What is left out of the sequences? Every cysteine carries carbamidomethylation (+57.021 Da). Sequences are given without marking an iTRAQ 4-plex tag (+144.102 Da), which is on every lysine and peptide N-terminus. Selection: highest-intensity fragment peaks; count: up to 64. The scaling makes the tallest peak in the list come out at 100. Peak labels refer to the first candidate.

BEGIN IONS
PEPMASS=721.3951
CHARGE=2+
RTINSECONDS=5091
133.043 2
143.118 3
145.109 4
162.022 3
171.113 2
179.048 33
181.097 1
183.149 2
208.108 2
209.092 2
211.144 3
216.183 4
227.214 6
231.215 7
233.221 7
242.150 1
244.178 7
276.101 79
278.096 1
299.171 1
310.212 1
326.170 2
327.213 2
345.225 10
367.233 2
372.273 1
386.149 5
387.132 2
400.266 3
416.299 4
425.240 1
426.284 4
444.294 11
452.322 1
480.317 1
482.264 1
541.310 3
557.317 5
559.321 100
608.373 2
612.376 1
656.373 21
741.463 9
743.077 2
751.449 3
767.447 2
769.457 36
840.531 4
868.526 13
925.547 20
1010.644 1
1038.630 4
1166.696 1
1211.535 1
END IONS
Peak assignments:
179.048	y1+
276.101	y2+
244.178	b1+
345.225	b2+
444.294	b3+
559.321	b4+
656.373	b5+
769.457	b6+
868.526	b7+
925.547	b8+
1038.630	b9+
1166.696	b10+
386.149	y3-H2O+
387.132	y3-NH3+
327.213	b2-H2O+
426.284	b3-H2O+
541.310	b4-H2O+
751.449	b6-H2O+
216.183	a1+
416.299	a3+
741.463	a6+
840.531	a7+
143.118	internal GL-CO
171.113	internal GL
183.149	internal PL-CO
211.144	internal PL
242.150	internal LQ
299.171	internal GLQ
310.212	internal PLV
326.170	internal DPL
367.233	internal PLVG
425.240	internal VDPL
480.317	internal PLVGL
608.373	internal PLVGLQ
133.043	imm. C(cam)
145.109	whole tag
Candidate sequences:
* VTVDPLVGLQPC: confident
Precursor mass error: -0.8 ppm; Explained intensity: 89%; Protein match: Succinate--CoA ligase [ADP-forming] subunit beta (sucC, Q5F878); Taxon: Neisseria gonorrhoeae; Specificity: one end was not made by the enzyme; Stretches of unproven order: none

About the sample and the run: Sample from Neisseria gonorrhoeae. The sample: material: cells; medium: GC agar; time: 20 h growth; extract: whole-cell lysate, tryptic peptides; itraq channels: reference strain ATCC 49226 (114) and three cephalosporin-resistant clinical isolates (115, 116, 117). The protease used was trypsin. Which instrument? Q Exactive.